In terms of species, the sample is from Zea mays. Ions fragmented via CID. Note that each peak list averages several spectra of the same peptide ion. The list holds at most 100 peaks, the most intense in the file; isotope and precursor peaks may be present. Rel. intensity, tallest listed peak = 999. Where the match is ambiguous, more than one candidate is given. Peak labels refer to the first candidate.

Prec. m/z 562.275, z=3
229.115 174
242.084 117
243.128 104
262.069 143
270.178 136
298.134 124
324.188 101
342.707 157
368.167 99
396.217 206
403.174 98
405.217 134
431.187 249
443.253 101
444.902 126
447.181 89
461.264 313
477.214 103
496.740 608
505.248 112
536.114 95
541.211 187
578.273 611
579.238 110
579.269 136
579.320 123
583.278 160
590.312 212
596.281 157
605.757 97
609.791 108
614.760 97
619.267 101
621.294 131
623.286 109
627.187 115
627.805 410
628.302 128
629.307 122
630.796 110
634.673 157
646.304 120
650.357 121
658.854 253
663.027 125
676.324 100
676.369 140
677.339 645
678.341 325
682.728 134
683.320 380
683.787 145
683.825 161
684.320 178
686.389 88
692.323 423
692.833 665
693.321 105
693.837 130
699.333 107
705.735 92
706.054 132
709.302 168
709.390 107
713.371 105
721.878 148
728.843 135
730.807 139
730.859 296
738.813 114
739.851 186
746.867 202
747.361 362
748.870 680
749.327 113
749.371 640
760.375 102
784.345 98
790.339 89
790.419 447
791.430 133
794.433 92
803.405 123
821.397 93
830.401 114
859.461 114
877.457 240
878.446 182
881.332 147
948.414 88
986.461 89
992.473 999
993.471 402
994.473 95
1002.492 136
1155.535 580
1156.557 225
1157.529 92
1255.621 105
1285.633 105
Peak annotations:
m/z 229.115: int. EV
m/z 243.128: int. LE
m/z 403.174: int. N[+0.9840]SLS
m/z 431.187: b(4)+
m/z 443.253: y(4)-H2O+
m/z 461.264: y(4)+
m/z 496.740: y(9)++
m/z 578.273: y(10)++
m/z 590.312: y(5)+
m/z 627.805: y(11)++
m/z 628.302: y(11)++ isotope
m/z 677.339: y(6)+
m/z 678.341: y(6)+ isotope
m/z 683.320: y(12)-H2O++
m/z 683.825: y(12)-H2O++ isotope
m/z 684.320: y(12)-H2O++ 2nd isotope
m/z 692.323: y(12)++
m/z 692.833: y(12)++ isotope
m/z 739.851: y(13)-H2O++
m/z 748.870: y(13)++
m/z 749.371: y(13)++ isotope
m/z 790.339: b(7)-H2O+
m/z 790.419: y(7)+
m/z 791.430: y(7)+ isotope
m/z 877.457: y(8)+
m/z 878.446: y(8)+ isotope
m/z 992.473: y(9)+
m/z 993.471: y(9)+ isotope
m/z 994.473: y(9)+ 2nd isotope
m/z 1155.535: y(10)+
m/z 1156.557: y(10)+ isotope
Top candidate: GMLEVYN[+0.9840]SLSEEGKK 99%
Molecular formula: C72H117N17O27S | Theoretical neutral mass: 1683.8026 Da | Intensity explained: 54%